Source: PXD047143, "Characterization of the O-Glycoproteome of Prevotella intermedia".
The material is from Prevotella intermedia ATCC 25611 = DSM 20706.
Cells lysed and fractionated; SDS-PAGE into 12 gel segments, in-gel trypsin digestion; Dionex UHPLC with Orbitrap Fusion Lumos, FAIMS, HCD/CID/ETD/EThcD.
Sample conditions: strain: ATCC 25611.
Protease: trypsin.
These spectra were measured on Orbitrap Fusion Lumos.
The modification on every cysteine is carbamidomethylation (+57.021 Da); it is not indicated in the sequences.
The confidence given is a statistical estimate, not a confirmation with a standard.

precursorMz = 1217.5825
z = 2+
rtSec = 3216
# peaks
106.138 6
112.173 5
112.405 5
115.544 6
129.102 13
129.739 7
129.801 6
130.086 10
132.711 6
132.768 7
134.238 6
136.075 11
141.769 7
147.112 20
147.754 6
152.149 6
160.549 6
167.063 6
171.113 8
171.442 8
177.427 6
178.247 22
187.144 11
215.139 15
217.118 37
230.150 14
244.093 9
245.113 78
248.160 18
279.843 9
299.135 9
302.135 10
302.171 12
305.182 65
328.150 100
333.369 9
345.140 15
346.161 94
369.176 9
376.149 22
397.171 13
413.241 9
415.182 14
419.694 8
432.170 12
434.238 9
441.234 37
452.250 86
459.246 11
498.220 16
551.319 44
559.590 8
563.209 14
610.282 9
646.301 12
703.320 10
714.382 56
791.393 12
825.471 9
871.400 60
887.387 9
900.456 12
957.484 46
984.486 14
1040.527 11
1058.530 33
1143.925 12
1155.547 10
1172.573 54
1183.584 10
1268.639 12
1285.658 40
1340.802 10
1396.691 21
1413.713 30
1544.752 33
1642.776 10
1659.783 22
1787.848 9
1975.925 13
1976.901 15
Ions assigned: no assignments
Best candidate: unknown
Measured neutral mass: 2433.150 Da